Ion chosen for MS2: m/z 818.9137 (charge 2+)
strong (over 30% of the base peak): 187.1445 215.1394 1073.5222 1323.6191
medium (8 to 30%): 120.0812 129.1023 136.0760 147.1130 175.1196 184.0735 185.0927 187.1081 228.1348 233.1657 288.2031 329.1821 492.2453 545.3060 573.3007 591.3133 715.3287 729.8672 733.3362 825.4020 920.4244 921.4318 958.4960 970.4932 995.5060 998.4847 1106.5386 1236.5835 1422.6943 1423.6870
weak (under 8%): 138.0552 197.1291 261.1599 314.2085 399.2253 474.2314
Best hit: TIVSYN[+0.9840]GENLQELR - 99%
Mods: deamidation on N6 | Chemical formula: C70H113N19O26 | Calculated monoisotopic mass: 1635.8104 Da | Precursor error: +1.5 ppm | Intensity explained: 61% | Bonds covered: 8 of 13 | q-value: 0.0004 | Precursor neutral mass: 1635.813 Da
Annotation:
* 175.1196 = y1
* 288.2031 = y2
* 545.3060 = y4
* 958.4960 = y8
* 1073.5222 = y9
* 1236.5835 = y10
* 1323.6191 = y11
* 1422.6943 = y12
* 215.1394 = b2
* 314.2085 = b3
* 197.1291 = b2-H2O
* 187.1445 = a2
* 187.1081 = int. VS
* 228.1348 = int. NL
* 136.0760 = imm(Y)
* 1423.6870 = y12 iso1

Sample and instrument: Protease for the digest: trypsin. Peptides were fragmented with HCD.